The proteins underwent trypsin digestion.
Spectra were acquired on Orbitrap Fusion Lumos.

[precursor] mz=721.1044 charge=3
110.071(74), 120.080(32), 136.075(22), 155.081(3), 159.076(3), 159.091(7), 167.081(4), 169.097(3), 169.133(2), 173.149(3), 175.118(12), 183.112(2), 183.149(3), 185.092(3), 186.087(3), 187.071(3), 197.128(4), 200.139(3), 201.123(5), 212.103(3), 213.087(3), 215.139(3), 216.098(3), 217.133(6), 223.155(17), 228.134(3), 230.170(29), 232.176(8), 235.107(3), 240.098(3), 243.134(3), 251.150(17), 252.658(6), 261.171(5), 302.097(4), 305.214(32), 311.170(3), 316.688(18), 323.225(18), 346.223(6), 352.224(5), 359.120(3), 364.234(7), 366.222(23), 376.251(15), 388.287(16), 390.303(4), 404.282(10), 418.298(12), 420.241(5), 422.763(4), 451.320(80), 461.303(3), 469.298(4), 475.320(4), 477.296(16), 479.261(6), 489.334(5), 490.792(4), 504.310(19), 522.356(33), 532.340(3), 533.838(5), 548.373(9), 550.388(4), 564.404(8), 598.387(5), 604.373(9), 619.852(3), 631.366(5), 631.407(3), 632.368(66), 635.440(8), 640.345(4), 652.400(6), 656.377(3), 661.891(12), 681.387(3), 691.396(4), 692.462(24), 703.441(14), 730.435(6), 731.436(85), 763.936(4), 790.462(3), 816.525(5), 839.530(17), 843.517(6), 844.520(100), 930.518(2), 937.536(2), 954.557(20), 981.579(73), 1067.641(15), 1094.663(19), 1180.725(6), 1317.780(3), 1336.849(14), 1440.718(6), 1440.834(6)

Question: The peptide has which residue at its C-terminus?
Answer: Lysine, written K.

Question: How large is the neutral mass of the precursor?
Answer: It is 2160.291 Da, since (m/z − 1.00728) × 3 gives that value.

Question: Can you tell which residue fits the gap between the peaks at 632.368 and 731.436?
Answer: The difference is 99.068, which corresponds to valine (V), residue mass 99.068.

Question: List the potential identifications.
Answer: [TMTpro]-AQQVIHIIDFGLAK[TMTpro]
Confidence: confident, 99%
Other candidates: none in contention

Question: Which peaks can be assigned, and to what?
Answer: 451.320 is y1 | 522.356 is y2 | 635.440 is y3 | 692.462 is y4 | 839.530 is y5 | 954.557 is y6 | 1067.641 is y7 | 1180.725 is y8 | 1317.780 is y9 | 376.251 is b1 | 504.310 is b2 | 632.368 is b3 | 731.436 is b4 | 844.520 is b5 | 981.579 is b6 | 1094.663 is b7 | 604.373 is b8^2 | 661.891 is b9^2 | 763.936 is b11^2 | 937.536 is y6-NH3 | 703.441 is a4 | 816.525 is a5 | 200.139 is QV-CO internal | 223.155 is IH-CO internal | 228.134 is QV internal | 251.150 is IH internal | 364.234 is IHI internal | 479.261 is HIID internal | 110.071 is imm H | 120.080 is imm F | 305.214 is whole tag

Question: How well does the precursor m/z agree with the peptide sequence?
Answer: Against the calculated m/z of 721.1045, the error is -0.1 ppm.